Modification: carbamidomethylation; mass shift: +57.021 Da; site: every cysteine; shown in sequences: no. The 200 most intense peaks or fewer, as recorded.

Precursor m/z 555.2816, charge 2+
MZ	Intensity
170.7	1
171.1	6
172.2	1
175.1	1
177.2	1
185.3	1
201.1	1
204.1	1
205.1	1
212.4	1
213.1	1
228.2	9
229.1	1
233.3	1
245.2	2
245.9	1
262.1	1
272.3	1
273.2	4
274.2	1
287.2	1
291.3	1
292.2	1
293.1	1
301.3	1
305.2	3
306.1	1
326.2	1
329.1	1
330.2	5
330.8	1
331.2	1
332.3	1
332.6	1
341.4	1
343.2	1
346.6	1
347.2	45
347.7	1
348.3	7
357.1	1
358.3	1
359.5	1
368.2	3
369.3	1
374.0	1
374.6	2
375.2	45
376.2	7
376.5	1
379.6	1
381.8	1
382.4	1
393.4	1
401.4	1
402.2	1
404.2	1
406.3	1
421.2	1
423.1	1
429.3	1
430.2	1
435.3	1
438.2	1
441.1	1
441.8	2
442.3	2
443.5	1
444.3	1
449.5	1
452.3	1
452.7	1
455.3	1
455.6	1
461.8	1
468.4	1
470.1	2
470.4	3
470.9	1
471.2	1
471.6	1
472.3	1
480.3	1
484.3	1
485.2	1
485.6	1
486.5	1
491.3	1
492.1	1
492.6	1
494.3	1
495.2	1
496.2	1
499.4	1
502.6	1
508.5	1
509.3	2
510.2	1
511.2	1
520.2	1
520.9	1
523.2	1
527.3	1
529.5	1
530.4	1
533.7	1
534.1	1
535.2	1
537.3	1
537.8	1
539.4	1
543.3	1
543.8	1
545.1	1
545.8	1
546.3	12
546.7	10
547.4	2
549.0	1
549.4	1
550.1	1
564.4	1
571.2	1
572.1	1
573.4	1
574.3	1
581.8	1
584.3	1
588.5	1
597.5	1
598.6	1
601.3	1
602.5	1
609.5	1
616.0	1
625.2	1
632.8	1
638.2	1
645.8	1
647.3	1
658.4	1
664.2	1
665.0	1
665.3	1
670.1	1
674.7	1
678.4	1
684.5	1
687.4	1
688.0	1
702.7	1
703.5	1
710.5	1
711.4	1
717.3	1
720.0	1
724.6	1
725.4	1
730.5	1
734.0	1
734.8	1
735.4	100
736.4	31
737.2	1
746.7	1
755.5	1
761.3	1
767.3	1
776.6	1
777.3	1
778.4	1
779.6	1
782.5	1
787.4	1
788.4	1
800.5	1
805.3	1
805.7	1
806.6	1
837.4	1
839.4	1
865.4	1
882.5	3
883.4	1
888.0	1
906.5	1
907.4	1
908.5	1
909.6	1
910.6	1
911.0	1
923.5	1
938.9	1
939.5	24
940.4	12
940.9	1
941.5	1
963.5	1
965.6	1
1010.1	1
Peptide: GIGFPEGFTGK
Confidence: 99%
Mods: none
Elemental formula: C52H76N12O15
Calculated monoisotopic mass: 1108.5553 Da
Precursor mass error: -6.0 ppm
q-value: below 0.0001
Protein match: EF-hand domain-containing protein (AB1Y20_013672, A0AB34IHZ3)
Position in protein: 552-562
Neutral mass: 1108.549 Da
Ion assignments: 171.1 b2; 228.2 b3; 305.2 y3; 347.2 a4; 368.2 y7²⁺; 375.2 b4; 376.2 b4 isotope; 441.8 y8²⁺; 470.4 y9²⁺; 509.3 y5; 510.2 y5 isotope; 546.3 parent-H2O²⁺; 735.4 y7; 736.4 y7 isotope; 882.5 y8; 883.4 y8 isotope; 939.5 y9; 940.4 y9 isotope

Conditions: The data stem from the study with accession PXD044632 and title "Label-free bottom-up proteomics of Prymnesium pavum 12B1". The sample is from Prymnesium parvum. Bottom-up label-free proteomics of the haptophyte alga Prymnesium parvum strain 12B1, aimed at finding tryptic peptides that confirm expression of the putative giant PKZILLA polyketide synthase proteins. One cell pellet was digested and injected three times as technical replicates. Experimental condition: strain: 12B1; material: lyophilized cell pellet; extract: tryptic peptides (urea/SDS lysate). The enzyme used for digestion was trypsin. MS/MS on Orbitrap Fusion, fragmentation by CID. Fragment tolerance: 0.5 m/z.